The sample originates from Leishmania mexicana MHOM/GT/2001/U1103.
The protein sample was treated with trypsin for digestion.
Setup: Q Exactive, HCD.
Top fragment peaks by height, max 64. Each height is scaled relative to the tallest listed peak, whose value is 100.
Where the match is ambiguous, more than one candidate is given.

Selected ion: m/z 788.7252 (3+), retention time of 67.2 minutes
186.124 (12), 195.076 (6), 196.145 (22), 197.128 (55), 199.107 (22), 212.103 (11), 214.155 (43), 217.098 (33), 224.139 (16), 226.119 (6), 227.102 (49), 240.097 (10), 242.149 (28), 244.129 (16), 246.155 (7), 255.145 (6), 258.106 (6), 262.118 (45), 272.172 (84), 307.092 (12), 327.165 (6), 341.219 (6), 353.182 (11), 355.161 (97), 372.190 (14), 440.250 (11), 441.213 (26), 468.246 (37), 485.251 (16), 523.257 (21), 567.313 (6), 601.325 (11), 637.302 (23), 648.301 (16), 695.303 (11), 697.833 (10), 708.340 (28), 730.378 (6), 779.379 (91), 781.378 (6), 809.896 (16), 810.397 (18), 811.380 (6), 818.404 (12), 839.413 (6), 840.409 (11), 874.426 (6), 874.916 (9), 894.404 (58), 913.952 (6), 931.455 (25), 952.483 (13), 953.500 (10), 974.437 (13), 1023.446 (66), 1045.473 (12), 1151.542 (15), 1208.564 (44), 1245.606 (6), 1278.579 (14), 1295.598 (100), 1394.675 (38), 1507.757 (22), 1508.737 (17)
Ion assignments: {"y2": 246.155, "y4": 523.257, "y5": 637.302, "y6": 708.340, "y7": 779.379, "y8": 894.404, "y9": 1023.446, "y10": 1151.542, "y11": 1208.564, "y12": 1295.598, "y12++": 648.301, "y13": 1394.675, "y13++": 697.833, "y14": 1507.757, "y15++": 818.404, "y17++": 931.455, "b2": 242.149, "y12-NH3": 1278.579, "y15-NH3++": 809.896, "b2-H2O": 224.139, "b3-NH3": 372.190, "b4-H2O": 485.251, "b8-H2O": 952.483, "a2": 214.155, "internal GK": 186.124, "internal PE-CO": 199.107, "internal NP": 212.103, "internal VSG-H2O": 226.119, "internal PE": 227.102, "internal EQ-H2O": 240.097, "internal VSG": 244.129, "internal EQ": 258.106, "internal FN": 262.118, "internal QLV": 341.219, "internal PEQ": 355.161, "internal PEQL": 468.246, "internal PEQLV": 567.313, "y15-NH3++ iso1": 810.397}
Peptide: QLFNPEQLVSGKEDAANNYAR
Conf.: very high
Next best: -
Modifications: none
Elemental formula: C102H158N30O35
Monoisotopic mass: 2363.1506 Da
Backbone bonds with an ion: 15 of 20
Precursor neutral mass: 2363.154 Da
Residues whose order the peaks leave open: Q1-L2, F3-N4, P5-E6, N18-Y19, A20-R21